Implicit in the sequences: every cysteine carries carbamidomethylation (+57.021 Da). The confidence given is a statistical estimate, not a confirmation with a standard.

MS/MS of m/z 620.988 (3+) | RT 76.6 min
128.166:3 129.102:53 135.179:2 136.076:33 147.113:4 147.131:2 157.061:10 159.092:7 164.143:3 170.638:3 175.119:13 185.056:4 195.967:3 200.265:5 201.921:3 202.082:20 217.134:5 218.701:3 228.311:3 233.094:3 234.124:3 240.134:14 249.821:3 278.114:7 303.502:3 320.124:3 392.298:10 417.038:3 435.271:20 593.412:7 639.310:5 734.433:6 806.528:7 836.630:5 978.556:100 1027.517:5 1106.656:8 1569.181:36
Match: SNYNFEKPFLWLFR
Confidence: strong
Could also be: n/a
Molecular formula: C92H125N21O21
Calculated mass: 1859.9359 Da
Backbone bonds with an ion: 6 of 13
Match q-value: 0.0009
Protein: GTP-binding nuclear protein (G4V793)
Taxon: Schistosoma mansoni
Precursor neutral mass: 1859.942 Da
Ion assignments: {"136.076": "imm(Y)", "159.092": "imm(W)", "175.119": "y(1)", "185.056": "b(2)-17", "202.082": "b(2)", "278.114": "internal NY", "435.271": "y(3)", "734.433": "y(5)", "978.556": "y(7)", "1106.656": "y(8)"}

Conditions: Species of origin: Schistosoma mansoni. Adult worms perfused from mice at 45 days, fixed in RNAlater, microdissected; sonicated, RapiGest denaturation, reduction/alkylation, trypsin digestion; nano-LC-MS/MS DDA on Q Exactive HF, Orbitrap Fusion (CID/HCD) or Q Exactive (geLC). Sample details: material: esophageal fragment; time: adult, 45 days after mouse infection. Proteins were subjected to digestion with trypsin.